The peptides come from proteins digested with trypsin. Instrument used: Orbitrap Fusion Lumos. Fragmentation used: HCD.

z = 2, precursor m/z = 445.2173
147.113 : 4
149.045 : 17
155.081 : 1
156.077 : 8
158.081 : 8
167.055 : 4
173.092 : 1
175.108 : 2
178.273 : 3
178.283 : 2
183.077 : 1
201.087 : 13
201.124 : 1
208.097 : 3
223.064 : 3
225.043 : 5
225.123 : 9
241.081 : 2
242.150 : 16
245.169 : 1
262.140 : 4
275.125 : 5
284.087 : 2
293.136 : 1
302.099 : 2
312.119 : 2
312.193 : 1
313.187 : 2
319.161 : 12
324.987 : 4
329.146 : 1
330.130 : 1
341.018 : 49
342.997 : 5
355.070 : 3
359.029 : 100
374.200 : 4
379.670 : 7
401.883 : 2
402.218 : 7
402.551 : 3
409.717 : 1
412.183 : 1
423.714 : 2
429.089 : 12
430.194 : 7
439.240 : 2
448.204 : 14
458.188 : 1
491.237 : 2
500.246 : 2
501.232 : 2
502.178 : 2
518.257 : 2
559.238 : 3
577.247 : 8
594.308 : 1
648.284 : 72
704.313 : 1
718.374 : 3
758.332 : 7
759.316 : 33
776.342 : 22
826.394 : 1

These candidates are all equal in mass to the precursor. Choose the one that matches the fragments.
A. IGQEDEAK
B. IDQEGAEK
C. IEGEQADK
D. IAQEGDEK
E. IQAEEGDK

IQAEEGDK, option E. Tally of matched b and y ions: 2 for A, 2 for B, 3 for C, 5 for D and 9 for E.

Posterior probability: 99%
Assigned peaks:
  147.11 y1
  173.09 internal AE-CO
  183.08 internal AE-H2O
  201.09 internal AE
  225.12 b2-NH3
  242.15 b2
  262.14 y2
  284.09 internal EGD-H2O
  302.10 internal EGD
  312.12 internal AEE-H2O
  313.19 b3
  319.16 y3
  329.15 internal QAE
  330.13 internal AEE
  379.67 y7-H2O++
  430.19 y4-H2O
  448.20 y4
  458.19 internal QAEE
  559.24 y5-H2O
  577.25 y5
  648.28 y6
  758.33 y7-H2O
  759.32 y7-NH3
  776.34 y7